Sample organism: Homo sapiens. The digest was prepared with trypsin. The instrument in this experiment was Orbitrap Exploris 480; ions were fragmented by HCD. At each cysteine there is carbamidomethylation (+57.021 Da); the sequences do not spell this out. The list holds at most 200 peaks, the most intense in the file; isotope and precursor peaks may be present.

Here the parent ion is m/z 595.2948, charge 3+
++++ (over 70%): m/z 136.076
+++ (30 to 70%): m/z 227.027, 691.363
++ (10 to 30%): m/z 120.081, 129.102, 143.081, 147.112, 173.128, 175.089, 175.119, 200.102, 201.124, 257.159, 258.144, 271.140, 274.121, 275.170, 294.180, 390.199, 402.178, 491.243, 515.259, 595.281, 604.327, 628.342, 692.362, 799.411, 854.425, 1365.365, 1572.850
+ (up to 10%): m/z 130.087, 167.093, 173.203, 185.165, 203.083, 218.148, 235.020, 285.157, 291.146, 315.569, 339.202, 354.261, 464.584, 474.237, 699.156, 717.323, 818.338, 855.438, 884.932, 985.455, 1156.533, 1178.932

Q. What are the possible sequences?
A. MAAQIIGNMYSLTDQK
Probability correct: 99%

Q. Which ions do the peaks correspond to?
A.
ion	m/z
y1-H2O	129.102
y1-NH3	130.087
Y immonium	136.076
int AA	143.081
y1	147.112
int SL-CO	173.128
a2	175.089
int AQ	200.102
int SL	201.124
b2	203.083
y2-H2O	257.159
y2-NH3	258.144
int AAQ	271.140
b3	274.121
y2	275.170
y3	390.199
b4	402.178
y4	491.243
b5	515.259
y5	604.327
b6	628.342
y6	691.363
y6 13C	692.362
b8	799.411
y7	854.425
y8	985.455
y10	1156.533

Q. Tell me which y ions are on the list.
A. y1, y2, y3, y4, y5, y6, y7, y8 and y10.

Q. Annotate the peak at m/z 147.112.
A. m/z 147.112: y1, the last residue (K), charge 1+.

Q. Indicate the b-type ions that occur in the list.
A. b2, b3, b4, b5, b6 and b8.